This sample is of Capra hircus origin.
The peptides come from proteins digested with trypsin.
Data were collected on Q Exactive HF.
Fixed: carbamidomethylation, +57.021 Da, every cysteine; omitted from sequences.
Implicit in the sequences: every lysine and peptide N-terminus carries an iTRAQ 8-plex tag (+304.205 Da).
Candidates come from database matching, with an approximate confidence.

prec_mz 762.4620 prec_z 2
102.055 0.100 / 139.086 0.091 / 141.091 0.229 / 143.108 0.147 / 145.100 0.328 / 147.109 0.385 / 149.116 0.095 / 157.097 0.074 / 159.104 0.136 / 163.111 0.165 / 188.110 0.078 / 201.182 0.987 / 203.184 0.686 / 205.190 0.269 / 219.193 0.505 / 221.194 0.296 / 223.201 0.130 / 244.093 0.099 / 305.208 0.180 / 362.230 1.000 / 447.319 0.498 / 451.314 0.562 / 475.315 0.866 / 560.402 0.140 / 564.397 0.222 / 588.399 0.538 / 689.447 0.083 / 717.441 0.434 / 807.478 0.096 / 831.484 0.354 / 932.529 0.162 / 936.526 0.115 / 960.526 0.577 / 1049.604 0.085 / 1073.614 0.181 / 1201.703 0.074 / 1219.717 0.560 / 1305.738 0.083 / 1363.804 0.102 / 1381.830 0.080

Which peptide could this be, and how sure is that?
GLLENELK - confident, 99%

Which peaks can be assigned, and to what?
immonium E	102.055
internal-EN	244.093
tag ion	305.208
b1	362.230
a2	447.319
y1	451.314
b2	475.315
a3	560.402
y2	564.397
b3	588.399
a4	689.447
b4	717.441
y4	807.478
b5	831.484
a6	932.529
y5	936.526
b6	960.526
y6	1049.604
b7	1073.614

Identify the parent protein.
LIM and cysteine rich domains 1 (LMCD1, A0A452EDQ2), residues 175 to 182; it is shared, with other genes numbering 3.

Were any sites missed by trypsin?
No missed cleavages.